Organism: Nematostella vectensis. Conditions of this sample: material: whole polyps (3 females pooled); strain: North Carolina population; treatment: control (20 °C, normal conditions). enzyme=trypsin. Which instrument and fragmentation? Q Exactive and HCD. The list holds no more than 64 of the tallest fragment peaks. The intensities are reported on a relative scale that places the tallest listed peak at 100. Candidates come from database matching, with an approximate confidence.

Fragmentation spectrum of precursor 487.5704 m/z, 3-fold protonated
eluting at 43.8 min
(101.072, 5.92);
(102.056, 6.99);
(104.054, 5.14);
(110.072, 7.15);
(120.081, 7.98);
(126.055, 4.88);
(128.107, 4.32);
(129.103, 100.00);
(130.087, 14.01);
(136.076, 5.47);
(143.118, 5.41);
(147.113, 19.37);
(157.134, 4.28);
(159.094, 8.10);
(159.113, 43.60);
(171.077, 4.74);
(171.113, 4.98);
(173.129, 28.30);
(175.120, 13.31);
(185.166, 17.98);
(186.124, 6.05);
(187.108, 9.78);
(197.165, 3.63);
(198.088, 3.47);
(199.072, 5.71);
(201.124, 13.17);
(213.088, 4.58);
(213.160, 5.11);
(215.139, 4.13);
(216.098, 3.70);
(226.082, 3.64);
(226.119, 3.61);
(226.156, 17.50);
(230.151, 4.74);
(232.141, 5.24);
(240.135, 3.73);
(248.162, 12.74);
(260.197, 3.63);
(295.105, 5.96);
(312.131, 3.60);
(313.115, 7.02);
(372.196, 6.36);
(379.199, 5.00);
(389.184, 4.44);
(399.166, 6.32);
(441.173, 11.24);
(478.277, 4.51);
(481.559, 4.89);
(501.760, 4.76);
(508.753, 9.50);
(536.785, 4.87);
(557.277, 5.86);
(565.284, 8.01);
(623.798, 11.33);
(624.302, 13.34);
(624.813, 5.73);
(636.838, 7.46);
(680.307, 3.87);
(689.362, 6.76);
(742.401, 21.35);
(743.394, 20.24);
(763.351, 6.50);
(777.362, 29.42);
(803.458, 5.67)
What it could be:
* QSNEPKPDWMTK	firm, 99%
Chemical formula: C63H97N17O21S | Calculated mass: 1459.6766 Da | Mass error: +8.8 ppm | Matched intensity: 44% | Bonds covered: 8 of 11 | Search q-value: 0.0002 | From protein: Uncharacterized protein (NEMVEDRAFT_v1g233305, A7SK16) | Protein's organism: Nematostella vectensis
Explained peaks: a1 = 101.072 | imm(E) = 102.056 | imm(M) = 104.054 | y1-H2O = 129.103 | y1-NH3 = 130.087 | y1 = 147.113 | imm(W) = 159.094 | b2-H2O = 198.088 | b2-NH3 = 199.072 | b2 = 216.098 | y2-H2O = 230.151 | y2 = 248.162 | b3-H2O = 312.131 | b3-NH3 = 313.115 | y3 = 379.199 | y6^2 = 389.184 | int PDW = 399.166 | b4-H2O = 441.173 | precursor-H2O^3 = 481.559 | y8^2 = 501.760 | y9-H2O^2 = 557.277 | y4 = 565.284 | y5 = 680.307 | y6 = 777.362